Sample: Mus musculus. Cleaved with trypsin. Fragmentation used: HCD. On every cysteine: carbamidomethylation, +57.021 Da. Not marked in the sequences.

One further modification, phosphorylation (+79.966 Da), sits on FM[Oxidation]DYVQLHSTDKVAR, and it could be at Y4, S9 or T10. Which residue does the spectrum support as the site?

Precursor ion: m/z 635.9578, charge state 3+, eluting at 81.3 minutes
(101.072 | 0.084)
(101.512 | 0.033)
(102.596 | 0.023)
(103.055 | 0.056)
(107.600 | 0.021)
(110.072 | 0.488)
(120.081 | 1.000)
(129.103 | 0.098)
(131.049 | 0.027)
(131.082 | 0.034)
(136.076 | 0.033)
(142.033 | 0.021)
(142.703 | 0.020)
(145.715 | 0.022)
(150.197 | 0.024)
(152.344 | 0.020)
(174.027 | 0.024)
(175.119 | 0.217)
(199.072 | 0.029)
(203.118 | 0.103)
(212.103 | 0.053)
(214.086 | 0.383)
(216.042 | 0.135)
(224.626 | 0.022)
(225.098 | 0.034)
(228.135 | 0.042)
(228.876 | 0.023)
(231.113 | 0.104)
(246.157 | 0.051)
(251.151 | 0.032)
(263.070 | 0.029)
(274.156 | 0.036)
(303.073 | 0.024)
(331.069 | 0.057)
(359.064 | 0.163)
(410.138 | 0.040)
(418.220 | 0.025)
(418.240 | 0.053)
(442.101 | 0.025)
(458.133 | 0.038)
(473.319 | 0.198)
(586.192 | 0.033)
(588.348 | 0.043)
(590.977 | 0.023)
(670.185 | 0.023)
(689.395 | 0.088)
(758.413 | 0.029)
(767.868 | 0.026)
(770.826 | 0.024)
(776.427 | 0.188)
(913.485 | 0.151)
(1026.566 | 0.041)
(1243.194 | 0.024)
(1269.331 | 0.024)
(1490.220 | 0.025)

Looking at y7 at 776.427, y8 at 913.485 and y9 at 1026.566, the match is with Y4, not with S9. The modification must be on Y4, not on T10, to fit y6 at 689.395, y7 at 776.427 and y8 at 913.485. Position of the modification: Y4. Written out: FM[Oxidation]DY[Phospho]VQLHSTDKVAR.

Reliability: very strong
Peak identities:
- Imm-Q, 101.072
- Imm-H, 110.072
- Imm-F, 120.081
- Imm-Y, 136.076
- y1, 175.119
- Imm-Y(ph), 216.042
- int. HS, 225.098
- int. VQ, 228.135
- b2-64, 231.113
- y2, 246.157
- int. LH, 251.151
- int. M[Oxidation]D, 263.070
- int. DY[Phospho]-28, 331.069
- int. DY[Phospho], 359.064
- b3, 410.138
- int. DY[Phospho]V, 458.133
- y4, 473.319
- int. DY[Phospho]VQ, 586.192
- y5, 588.348
- y6, 689.395
- y7-18, 758.413
- y7, 776.427
- y8, 913.485
- y9, 1026.566